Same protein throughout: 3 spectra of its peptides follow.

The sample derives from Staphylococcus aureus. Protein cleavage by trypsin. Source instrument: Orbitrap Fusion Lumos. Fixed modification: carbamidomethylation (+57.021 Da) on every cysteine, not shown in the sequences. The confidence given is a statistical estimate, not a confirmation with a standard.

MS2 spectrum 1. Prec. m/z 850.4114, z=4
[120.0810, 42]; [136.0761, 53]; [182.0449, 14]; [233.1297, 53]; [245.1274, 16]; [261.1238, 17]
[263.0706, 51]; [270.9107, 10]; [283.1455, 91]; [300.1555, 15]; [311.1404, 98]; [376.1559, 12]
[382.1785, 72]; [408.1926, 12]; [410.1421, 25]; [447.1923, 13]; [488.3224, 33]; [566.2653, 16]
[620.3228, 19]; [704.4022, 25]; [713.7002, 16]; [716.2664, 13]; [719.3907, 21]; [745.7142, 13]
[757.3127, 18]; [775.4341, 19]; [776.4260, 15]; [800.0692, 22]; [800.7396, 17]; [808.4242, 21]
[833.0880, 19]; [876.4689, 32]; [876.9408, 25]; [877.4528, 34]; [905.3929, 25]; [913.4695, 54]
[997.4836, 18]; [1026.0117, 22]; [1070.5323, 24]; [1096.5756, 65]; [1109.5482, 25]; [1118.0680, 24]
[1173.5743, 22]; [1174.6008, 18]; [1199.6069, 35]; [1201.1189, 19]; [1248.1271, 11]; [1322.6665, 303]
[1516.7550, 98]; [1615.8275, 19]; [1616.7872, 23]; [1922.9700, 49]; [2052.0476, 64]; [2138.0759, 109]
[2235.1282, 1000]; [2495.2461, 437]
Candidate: FYALDM(+15.99)FPYPSGAGLHVGHPEGYTATDIISR
How sure: 0.99
Marked peaks:
120.0810: imm. F
136.0761: imm. Y
233.1297: int PY-CO
245.1274: y2-NH3+
261.1238: int PY
263.0706: int DM(+15.99)
283.1455: a2+
300.1555: int ALD
311.1404: b2+
376.1559: int LDM(+15.99)
382.1785: b3+
408.1926: int FPY
410.1421: int DM(+15.99)F
447.1923: int ALDM(+15.99)
488.3224: y4+
704.4022: y6+
745.7142: y22+++
775.4341: y7+
800.0692: y23+++
876.9408: y16++
1096.5756: y10+
1109.5482: y22-NH3++
1118.0680: y22++
1199.6069: y23++
1248.1271: y24++
1322.6665: y12+
1516.7550: y14+
1615.8275: y15+
1922.9700: y18+
2138.0759: y21+
2235.1282: y22+
2495.2461: y24+

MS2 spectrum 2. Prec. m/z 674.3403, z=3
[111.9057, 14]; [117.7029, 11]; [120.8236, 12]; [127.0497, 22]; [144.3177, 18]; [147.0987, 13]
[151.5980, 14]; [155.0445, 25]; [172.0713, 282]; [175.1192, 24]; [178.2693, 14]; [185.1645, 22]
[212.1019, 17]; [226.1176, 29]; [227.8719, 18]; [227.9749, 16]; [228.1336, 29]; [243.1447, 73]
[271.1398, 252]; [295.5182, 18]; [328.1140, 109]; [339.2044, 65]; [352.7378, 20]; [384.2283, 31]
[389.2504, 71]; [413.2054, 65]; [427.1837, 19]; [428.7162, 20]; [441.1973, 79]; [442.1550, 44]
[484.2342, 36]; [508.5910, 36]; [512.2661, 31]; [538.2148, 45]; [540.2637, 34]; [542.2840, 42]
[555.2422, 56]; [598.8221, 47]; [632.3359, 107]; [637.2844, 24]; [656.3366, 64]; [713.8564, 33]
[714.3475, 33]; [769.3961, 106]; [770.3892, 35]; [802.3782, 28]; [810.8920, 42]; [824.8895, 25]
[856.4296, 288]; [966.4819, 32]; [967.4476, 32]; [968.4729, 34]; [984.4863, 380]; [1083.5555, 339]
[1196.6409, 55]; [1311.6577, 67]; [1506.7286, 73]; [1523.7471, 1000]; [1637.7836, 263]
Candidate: GNVINPDDIVQSHGADTLR
How sure: 0.99
Marked peaks:
155.0445: b2-NH3+
172.0713: b2+
175.1192: y1+
212.1019: int NP
228.1336: int IN
243.1447: a3+
271.1398: b3+
328.1140: int PDD
384.2283: b4+
389.2504: y3+
428.7162: y8++
441.1973: int PDDI
442.1550: int NPDD
484.2342: y9-NH3++
540.2637: int PDDIV
542.2840: y10++
598.8221: y11++
632.3359: y6+
656.3366: y12++
713.8564: y13++
769.3961: y7+
810.8920: y15-NH3++
856.4296: y8+
966.4819: y9-H2O+
984.4863: y9+
1083.5555: y10+
1196.6409: y11+
1311.6577: y12+
1506.7286: y14-NH3+
1523.7471: y14+
1637.7836: y15+

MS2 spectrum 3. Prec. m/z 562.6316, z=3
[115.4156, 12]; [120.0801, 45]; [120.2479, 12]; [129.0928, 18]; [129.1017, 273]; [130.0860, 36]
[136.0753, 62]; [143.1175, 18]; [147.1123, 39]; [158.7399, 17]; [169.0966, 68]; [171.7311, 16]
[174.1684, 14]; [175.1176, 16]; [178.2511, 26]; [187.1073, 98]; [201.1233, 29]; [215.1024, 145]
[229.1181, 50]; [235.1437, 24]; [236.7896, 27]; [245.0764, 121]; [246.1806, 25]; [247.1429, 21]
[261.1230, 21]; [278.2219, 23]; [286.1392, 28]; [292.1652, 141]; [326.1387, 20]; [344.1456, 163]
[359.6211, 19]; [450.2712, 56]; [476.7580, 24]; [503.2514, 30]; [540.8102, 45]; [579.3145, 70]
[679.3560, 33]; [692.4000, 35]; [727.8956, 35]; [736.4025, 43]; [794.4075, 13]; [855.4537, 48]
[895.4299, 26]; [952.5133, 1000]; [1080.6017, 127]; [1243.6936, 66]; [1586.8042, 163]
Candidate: VDEVYKPYIEGFVK
How sure: 0.99
Marked peaks:
120.0801: imm. F
129.1017: y1-H2O+
130.0860: y1-NH3+
136.0753: imm. Y
147.1123: y1+
187.1073: a2+
201.1233: int EV-CO
215.1024: b2+
229.1181: int EV
245.0764: int DE
246.1806: y2+
247.1429: int FV
261.1230: int PY
292.1652: int YK
326.1387: b3-H2O+
344.1456: b3+
450.2712: y4+
476.7580: y8++
503.2514: int PYIE
540.8102: y9++
579.3145: y5+
692.4000: y6+
727.8956: y12-NH3++
736.4025: y12++
855.4537: y7+
952.5133: y8+
1080.6017: y9+
1243.6936: y10+
1586.8042: y13+

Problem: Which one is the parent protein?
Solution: Leucine--tRNA ligase (leuS, P67512).

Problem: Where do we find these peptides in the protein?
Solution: FYALDMFPYPSGAGLHVGHPEGYTATDIISR (33-63), GNVINPDDIVQSHGADTLR (582-600), VDEVYKPYIEGFVK (690-703).

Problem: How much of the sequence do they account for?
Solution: 8% of the protein: 64 of 804 residues.